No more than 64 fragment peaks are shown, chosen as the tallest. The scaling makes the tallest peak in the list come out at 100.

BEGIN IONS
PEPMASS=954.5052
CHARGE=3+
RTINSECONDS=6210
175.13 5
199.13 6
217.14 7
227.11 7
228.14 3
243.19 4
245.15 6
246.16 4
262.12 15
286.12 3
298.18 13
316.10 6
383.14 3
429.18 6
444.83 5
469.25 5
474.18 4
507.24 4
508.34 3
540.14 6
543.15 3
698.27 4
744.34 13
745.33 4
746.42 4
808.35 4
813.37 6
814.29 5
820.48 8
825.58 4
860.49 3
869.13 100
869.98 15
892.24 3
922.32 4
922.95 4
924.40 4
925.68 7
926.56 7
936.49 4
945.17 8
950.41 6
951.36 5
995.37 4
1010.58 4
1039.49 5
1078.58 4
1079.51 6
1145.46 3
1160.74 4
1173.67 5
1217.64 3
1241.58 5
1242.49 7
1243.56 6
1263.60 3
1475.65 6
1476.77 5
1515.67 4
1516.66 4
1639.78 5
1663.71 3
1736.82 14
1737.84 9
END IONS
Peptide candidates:
- LIAMLENGLGLPPGMWELLGGPKPDSR [very high]
Mass error: -1.5 ppm; Share of listed intensity explained: 50%; Bonds covered: 13 of 26; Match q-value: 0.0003; Protein match: Leiomodin-3 (LMOD3, Q0VAK6); Position in protein: 416-442
Ion assignments: y16²⁺ at 869.13; y2 at 262.12; y16 at 1736.82; b3 at 298.18; y16 isotope at 1737.84; y15²⁺ at 820.48; b2 at 227.11; y9 at 926.56; y17²⁺ at 925.68; b4 at 429.18; y2-NH3 at 245.15; a2 at 199.13; y8 at 813.37; y1 at 175.13; y15 at 1639.78; y4 at 474.18; y22²⁺ at 1160.74; y19²⁺ at 1010.58

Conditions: Sample origin: Homo sapiens. Sample details: material: skeletal muscle biopsy; clinical group: healthy (no neuromuscular disorder); extract: whole tissue protein lysate, tryptic digest. Enzyme used for proteolysis: trypsin. Spectra were recorded on Orbitrap Fusion Lumos using HCD fragmentation. Fragment m/z values are accurate only to about 0.5.